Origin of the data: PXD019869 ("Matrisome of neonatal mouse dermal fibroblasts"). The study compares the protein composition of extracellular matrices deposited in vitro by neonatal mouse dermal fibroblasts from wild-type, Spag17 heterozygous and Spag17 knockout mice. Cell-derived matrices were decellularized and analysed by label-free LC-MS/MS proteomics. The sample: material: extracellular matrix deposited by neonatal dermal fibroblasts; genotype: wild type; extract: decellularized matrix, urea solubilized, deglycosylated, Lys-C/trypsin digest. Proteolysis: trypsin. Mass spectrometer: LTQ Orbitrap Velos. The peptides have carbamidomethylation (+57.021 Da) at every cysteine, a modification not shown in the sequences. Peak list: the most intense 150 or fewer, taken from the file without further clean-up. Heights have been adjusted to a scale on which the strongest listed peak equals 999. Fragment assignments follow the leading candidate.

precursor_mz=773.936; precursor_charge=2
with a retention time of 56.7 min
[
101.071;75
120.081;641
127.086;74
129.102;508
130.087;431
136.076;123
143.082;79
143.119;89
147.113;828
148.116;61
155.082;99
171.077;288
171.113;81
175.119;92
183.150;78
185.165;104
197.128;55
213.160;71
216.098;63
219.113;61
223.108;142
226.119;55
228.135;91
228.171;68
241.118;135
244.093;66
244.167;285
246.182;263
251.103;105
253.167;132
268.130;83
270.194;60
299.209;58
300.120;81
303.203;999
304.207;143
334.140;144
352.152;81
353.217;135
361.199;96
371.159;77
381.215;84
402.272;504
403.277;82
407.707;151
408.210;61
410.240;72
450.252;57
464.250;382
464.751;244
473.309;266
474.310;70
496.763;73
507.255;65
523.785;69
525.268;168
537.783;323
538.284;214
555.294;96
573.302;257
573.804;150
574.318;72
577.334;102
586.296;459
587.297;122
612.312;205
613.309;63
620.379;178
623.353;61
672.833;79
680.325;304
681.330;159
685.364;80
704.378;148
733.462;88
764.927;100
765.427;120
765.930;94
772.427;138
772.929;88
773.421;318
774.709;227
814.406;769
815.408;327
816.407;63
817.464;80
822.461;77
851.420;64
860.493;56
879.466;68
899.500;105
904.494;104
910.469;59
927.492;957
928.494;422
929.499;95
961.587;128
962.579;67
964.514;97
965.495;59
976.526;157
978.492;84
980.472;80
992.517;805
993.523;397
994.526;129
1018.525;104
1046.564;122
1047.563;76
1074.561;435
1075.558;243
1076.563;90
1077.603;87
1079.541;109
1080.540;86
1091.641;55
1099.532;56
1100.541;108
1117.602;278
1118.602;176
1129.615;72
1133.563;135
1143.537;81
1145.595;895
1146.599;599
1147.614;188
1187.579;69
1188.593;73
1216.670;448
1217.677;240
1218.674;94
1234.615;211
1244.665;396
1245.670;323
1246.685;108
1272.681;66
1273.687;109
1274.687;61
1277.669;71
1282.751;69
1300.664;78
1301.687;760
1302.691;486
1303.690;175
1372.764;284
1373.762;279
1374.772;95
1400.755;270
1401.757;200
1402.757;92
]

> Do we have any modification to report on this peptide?
No modification to report.

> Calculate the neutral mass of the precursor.
1545.857 Da = 2 × (m/z − 1.00728).

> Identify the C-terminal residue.
Lysine [K].

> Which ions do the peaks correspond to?
303.203 [y3+] | 927.492 [b8+] | 1145.595 [b10+] | 147.113 [y1+] | 814.406 [b7+] | 1301.687 [b12+] | 120.081 [immonium F] | 1146.599 [b10+ M+1] | 129.102 [y1-H2O+] | 402.272 [y4+] | 1302.691 [b12+ M+1] | 586.296 [b5+] | 1216.670 [a11+] | 1074.561 [b9+] | 130.087 [y1-NH3+] | 928.494 [b8+ M+1] | 1244.665 [b11+] | 464.250 [b8++] | 815.408 [b7+ M+1] | 1245.670 [b11+ M+1] | 537.783 [b9++] | 1372.764 [a13+] | 1373.762 [a13+ M+1] | 1117.602 [a10+] | 1400.755 [b13+] | 473.309 [y5+] | 246.182 [y2+] | 573.302 [b10++] | 464.751 [b8++ M+1] | 1075.558 [b9+ M+1] | 1217.677 [a11+ M+1] | 538.284 [b9++ M+1] | 1401.757 [b13+ M+1] | 620.379 [y6+] | 1118.602 [a10+ M+1] | 1303.690 [b12+ M+2] | 407.707 [b7++] | 573.804 [b10++ M+1] | 304.207 [y3+ M+1] | 253.167 [b2-NH3+] | 587.297 [b5+ M+1] | 1046.564 [a9+] | 765.427 [precursor-NH3++] | 1273.687 [a12+] | 899.500 [a8+] | 764.927 [precursor-H2O++] | 929.499 [b8+ M+2] | 1374.772 [a13+ M+2] | 765.930 [precursor-NH3++ M+1] | 1218.674 [a11+ M+2] | 1402.757 [b13+ M+2] | 228.135 [internal-AVG] | 1076.563 [b9+ M+2] | 143.119 [internal-AV-CO] | 733.462 [y7+] | 403.277 [y4+ M+1] | 171.113 [internal-AV] | 685.364 [b6+] | 1047.563 [a9+ M+1] | 1277.669 [y12+] | 474.310 [y5+ M+1] | 228.171 [y2-H2O+] | 816.407 [b7+ M+2] | 148.116 [y1+ M+1] | 219.113 [internal-FA] | 1274.687 [a12+ M+1] | 408.210 [b7++ M+1] | 270.194 [b2+] | 910.469 [b8-NH3+]

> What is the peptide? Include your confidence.
LRNSDVEIFAVGVK
Probability: 99%
Also possible: -

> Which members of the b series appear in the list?
b2, b5, b6, b7, b8, b9, b10, b11, b12 and b13.

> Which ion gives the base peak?
m/z 303.203 = y3+; the last 3 residues (GVK), charge 1+.

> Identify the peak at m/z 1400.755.
It is b13+ at m/z 1400.755: the first 13 residues (LRNSDVEIFAVGV), charge 1+.

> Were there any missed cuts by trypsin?
1, located after R2.